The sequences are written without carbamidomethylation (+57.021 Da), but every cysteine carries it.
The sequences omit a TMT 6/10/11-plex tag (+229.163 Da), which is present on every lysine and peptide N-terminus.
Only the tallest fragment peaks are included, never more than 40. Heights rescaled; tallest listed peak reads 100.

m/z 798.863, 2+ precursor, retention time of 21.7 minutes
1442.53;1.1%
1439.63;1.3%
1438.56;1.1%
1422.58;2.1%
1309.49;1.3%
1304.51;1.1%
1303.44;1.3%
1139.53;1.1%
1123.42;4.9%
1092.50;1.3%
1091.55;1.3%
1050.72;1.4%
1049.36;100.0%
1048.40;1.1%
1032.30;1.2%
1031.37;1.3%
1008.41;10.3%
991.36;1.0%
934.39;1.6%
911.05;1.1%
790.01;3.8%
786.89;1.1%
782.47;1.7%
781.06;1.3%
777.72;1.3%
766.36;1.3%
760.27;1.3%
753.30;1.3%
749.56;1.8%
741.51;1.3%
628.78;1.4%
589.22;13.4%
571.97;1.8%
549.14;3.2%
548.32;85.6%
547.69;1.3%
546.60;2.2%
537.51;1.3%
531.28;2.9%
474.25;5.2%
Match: EDDCGQDPYIR
Confidence: high, 99%
PTMs: only the fixed ones
Theoretical neutral mass: 1595.7089 Da
Explained intensity: 86%
Protein: Uroporphyrinogen-III synthase (Mgu, P10746)
Location: 11-21
Taxon: Homo sapiens
Neutral mass: 1595.711 Da
Fragment assignments:
  1049.36 b7
  548.32 y4
  589.22 b3
  1008.41 y8
  474.25 b2
  1123.42 y9
  790.01 p-H2O^2
  549.14 y4 M+1
  531.28 y4-NH3
  1422.58 b10
  934.39 b6
  1309.49 b9

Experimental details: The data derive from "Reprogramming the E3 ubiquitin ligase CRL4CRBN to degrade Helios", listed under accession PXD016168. The sample under study is from Homo sapiens. Experimental condition: run type: fraction series; strain: Jurkat; material: cells; health: T-cell acute lymphoblastic leukemia cell line; time: 4 hours; tmt channels: vehicle (DMSO) x3, ALV1 1 µM, ALV2 1 µM; fraction: 1. Digest: trypsin. How were the spectra acquired? On Orbitrap Fusion Lumos, using CID. Expect fragment mass errors of up to 0.5 m/z.